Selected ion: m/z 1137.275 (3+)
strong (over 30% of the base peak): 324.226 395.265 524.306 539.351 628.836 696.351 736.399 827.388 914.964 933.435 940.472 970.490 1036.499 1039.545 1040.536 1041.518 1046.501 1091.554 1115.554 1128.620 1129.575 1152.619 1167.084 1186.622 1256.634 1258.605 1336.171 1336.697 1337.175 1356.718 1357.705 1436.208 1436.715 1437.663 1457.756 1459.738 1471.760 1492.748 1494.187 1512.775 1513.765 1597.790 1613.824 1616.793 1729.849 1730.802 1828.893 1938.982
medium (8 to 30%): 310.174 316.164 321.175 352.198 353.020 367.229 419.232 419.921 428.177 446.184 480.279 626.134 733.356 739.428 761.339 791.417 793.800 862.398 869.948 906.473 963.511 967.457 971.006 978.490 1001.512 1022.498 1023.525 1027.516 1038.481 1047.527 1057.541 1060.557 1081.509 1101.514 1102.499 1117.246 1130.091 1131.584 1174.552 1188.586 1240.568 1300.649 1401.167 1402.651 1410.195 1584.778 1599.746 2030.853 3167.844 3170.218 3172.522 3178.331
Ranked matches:
  SKPIIAEPEIHGAQPLDGVTGFLVLMSEGLYK: highly likely
Molecular formula: C156H249N37O46S
Calculated mass: 3408.8003 Da
Intensity explained: 37%
Backbone bonds with an ion: 14 of 31
Protein: TGF-beta-activated kinase 1 and MAP3K7-binding protein 1 (TAB1, Q15750)
Location: 263-294
Species: Homo sapiens
Marked peaks: 310.174 y2, 324.226 PII internal, 480.279 y4, 524.306 PIIAE internal, 539.351 b5, 696.351 y6, 736.399 b14^2, 739.428 b7, 827.388 y7, 940.472 y8, 1022.498 y9-NH3, 1039.545 y9, 1047.527 b21-NH3^2, 1060.557 y20-H2O^2, 1129.575 b22^2, 1131.584 prec-NH3^3, 1152.619 y10, 1336.171 y25^2, 1356.718 y12, 1357.705 b26^2, 1436.208 y27^2, 1436.715 y27^2 M+1, 1457.756 y13, 1471.760 b14, 1492.748 y28^2, 1613.824 y15, 1938.982 y18

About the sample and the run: The biological source of the sample is Homo sapiens. enzyme=trypsin. Fragmentation by HCD; spectra measured on Q Exactive HF-X.